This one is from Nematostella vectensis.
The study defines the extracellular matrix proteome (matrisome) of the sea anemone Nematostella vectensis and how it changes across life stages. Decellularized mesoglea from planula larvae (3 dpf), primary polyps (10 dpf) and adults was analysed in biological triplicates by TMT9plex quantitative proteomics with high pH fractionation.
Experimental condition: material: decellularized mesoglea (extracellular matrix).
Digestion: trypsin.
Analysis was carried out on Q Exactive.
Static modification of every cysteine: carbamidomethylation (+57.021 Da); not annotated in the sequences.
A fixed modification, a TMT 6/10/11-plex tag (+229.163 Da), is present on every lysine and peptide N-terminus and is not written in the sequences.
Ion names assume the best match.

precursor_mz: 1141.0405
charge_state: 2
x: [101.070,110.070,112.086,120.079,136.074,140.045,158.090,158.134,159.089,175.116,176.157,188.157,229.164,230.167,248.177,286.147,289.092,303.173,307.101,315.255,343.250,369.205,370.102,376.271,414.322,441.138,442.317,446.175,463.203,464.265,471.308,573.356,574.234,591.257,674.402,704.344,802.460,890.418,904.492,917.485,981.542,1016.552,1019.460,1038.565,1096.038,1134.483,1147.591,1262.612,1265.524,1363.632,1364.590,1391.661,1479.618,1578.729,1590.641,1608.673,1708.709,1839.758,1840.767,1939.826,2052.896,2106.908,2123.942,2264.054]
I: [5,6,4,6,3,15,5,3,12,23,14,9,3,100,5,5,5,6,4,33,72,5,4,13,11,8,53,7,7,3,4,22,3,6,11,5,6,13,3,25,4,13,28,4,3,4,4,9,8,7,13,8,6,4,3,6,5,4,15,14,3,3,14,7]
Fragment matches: Q immonium at 101.070 | R-NH3 immonium at 112.086 | y1-NH3 at 158.090 | W immonium at 159.089 | y1 at 175.116 | whole tag at 230.167 | y2-NH3 at 286.147 | int. QC at 289.092 | y2 at 303.173 | a1 at 315.255 | b1 at 343.250 | a2 at 414.322 | b2 at 442.317 | y3-NH3 at 446.175 | y3 at 463.203 | b3 at 573.356 | y4-NH3 at 574.234 | y4 at 591.257 | b4 at 674.402 | y5 at 704.344 | b5 at 802.460 | y6 at 890.418 | b6 at 917.485 | b7 at 1016.552 | y7 at 1019.460 | y8 at 1134.483 | b8 at 1147.591 | b9 at 1262.612 | y9 at 1265.524 | y10 at 1364.590 | b10 at 1391.661 | y11 at 1479.618 | y12-NH3 at 1590.641 | y13 at 1708.709 | y14 at 1839.758
Assignment: LVMTQDVMDEWLQCQR [0.99]
Mods: only the fixed ones
Chemical formula: C94[13C]4H158N25[15N]O30S3
Share of listed intensity explained: 74%
Bonds covered: 15 of 15
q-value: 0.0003
Species: Nematostella vectensis